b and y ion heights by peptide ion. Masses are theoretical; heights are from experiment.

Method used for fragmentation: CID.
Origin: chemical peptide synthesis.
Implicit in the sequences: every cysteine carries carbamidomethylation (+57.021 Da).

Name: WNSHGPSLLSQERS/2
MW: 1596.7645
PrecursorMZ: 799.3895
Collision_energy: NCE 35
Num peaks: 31
262.151 32 y2
301.130 25 b2
388.162 28 b3
391.194 33 y3
440.209 6 b8(2+)
460.246 5 y8(2+)
519.252 53 y4
525.220 127 b4
537.283 30 y10(2+)
540.267 2 b10(2+)
582.242 153 b5
604.296 2 b11(2+)
605.812 638 y11(2+)
606.284 638 y5
649.328 244 y12(2+)
679.295 14 b6
706.350 118 y13(2+)
719.368 193 y6
746.868 256 b13(2+)
832.452 62 y7
879.411 76 b8
919.484 38 y8
992.495 155 b9
1016.537 509 y9
1073.559 999 y10
1079.527 28 b10
1207.585 37 b11
1210.617 91 y11
1297.650 86 y12
1336.628 43 b12
1411.692 4 y13

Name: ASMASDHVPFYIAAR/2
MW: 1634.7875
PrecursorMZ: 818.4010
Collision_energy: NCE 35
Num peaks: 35
246.156 3 y2
290.117 8 b3
317.193 22 y3
361.154 7 b4
400.174 1 b8(2+)
419.235 1 y7(2+)
430.277 35 y4
448.186 9 b5
522.234 6 b10(2+)
537.298 25 y9(2+)
563.213 24 b6
593.341 28 y5
603.766 15 b11(2+)
638.328 61 y11(2+)
660.308 12 b12(2+)
673.846 59 y12(2+)
695.827 24 b13(2+)
700.272 156 b7
731.345 14 b14(2+)
739.366 96 y13(2+)
740.409 49 y6
782.882 59 y14(2+)
799.340 339 b8
837.462 999 y7
896.393 9 b9
936.530 239 y8
1043.462 13 b10
1073.589 138 y9
1188.616 76 y10
1206.525 33 b11
1275.648 60 y11
1319.609 25 b12
1346.685 8 y12
1390.646 9 b13
1461.683 48 b14

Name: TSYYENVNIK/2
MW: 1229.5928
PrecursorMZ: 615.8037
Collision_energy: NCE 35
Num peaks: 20
189.087 64 b2
260.197 34 y2
294.179 1 y5(2+)
352.150 114 b3
374.240 209 y3
440.232 11 y7(2+)
473.308 84 y4
515.214 120 b4
521.764 933 y8(2+)
565.280 79 y9(2+)
587.351 322 y5
644.256 74 b5
716.394 657 y6
758.299 23 b6
857.368 107 b7
879.457 999 y7
971.411 40 b8
1042.520 721 y8
1084.495 138 b9
1129.552 18 y9

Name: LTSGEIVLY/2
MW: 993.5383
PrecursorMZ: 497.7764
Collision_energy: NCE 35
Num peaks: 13
182.081 452 y1
215.139 1 b2
295.165 286 y2
302.171 1 b3
359.193 24 b4
507.318 2 y4
601.319 1 b6
636.360 15 y5
693.382 1 y6
700.388 434 b7
780.414 4 y7
813.472 999 b8
881.461 5 y8